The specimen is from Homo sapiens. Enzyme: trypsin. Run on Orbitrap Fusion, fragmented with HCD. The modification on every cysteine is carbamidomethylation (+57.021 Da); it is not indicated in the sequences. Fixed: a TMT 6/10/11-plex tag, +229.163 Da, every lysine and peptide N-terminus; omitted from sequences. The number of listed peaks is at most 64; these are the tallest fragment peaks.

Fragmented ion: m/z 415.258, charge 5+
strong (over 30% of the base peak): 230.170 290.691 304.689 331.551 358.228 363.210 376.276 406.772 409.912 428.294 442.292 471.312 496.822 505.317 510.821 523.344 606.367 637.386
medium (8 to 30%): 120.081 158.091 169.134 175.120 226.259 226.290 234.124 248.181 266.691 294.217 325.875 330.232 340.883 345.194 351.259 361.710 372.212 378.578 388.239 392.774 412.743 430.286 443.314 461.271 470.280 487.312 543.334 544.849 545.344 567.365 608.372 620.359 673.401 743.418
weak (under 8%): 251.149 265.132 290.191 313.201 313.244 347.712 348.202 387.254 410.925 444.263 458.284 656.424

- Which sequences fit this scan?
  KPQAHLPVHTEK
Certainty: near certain, 99%
Alternatives: none close

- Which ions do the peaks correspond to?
  230.17 -> cleaved tag, 294.22 -> b1^2, 340.88 -> b5^3, 348.20 -> int. HLP, 363.21 -> y4-H2O^2, 372.21 -> y4^2, 376.28 -> y1, 378.58 -> b6^3, 406.77 -> b3^2, 410.93 -> b7^3, 412.74 -> y5-H2O^2, 442.29 -> b4^2, 461.27 -> y6-H2O^2, 470.28 -> y6^2, 487.31 -> y2-H2O, 505.32 -> y2, 510.82 -> b5^2, 567.37 -> b6^2, 606.37 -> y3, 656.42 -> b8-H2O^2, 743.42 -> y4

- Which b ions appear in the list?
  b1, b3, b4, b5, b6 and b7.

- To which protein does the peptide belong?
  Trafficking protein particle complex subunit 8 (TRAPPC8, Q9Y2L5), residues 1209 to 1220.